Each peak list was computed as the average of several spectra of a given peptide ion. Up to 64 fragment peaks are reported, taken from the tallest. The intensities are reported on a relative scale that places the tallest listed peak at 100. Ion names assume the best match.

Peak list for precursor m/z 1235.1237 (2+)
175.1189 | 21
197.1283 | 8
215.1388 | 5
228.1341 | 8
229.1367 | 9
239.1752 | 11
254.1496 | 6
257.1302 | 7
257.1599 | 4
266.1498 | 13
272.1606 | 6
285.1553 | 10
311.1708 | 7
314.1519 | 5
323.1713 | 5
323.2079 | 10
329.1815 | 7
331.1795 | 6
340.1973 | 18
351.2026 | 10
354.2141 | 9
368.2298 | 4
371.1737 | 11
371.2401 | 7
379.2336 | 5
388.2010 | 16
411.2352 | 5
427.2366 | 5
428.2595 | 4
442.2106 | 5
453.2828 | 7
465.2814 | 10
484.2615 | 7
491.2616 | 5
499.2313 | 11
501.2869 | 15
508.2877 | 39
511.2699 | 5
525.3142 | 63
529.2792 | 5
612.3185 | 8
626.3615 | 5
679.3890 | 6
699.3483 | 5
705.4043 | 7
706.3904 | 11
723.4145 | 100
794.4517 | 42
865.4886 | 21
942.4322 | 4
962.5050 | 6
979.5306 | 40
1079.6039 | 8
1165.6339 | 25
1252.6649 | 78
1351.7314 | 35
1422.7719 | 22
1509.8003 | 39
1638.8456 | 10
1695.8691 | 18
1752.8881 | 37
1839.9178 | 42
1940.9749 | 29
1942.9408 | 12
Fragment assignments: [(175.1189, "y1"), (197.1283, "internal PV"), (215.1388, "internal LT"), (228.1341, "internal GGL"), (254.1496, "internal GPV"), (257.1599, "y2-NH3"), (272.1606, "internal GLT"), (285.1553, "internal VNA"), (329.1815, "internal GGLT"), (351.2026, "internal PGPV"), (354.2141, "y3-NH3"), (371.2401, "y3"), (411.2352, "y4-NH3"), (428.2595, "y4"), (501.2869, "a6"), (508.2877, "y5-NH3"), (511.2699, "b6-H2O"), (525.3142, "y5"), (529.2792, "b6"), (612.3185, "b7-H2O"), (626.3615, "y6"), (699.3483, "b8-H2O"), (705.4043, "y7-H2O"), (706.3904, "y7-NH3"), (723.4145, "y7"), (794.4517, "y8"), (865.4886, "y9"), (942.4322, "b11-H2O"), (962.5050, "y10-NH3"), (979.5306, "y10"), (1165.6339, "y12"), (1252.6649, "y13"), (1351.7314, "y14"), (1422.7719, "y15"), (1509.8003, "y16"), (1638.8456, "y17"), (1695.8691, "y18"), (1752.8881, "y19"), (1839.9178, "y20"), (1940.9749, "y21")]
Best match: LGMGGLTSGGESAVSSVNAAPTPGPVR (confidence 99%)
Modified residues: none
Matched intensity: 80%
Order not fixed by the main ion series: L1-L6, S16-V17, P25-V26

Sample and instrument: Sampled organism(s): Escherichia coli. Ion dissociation was performed by HCD.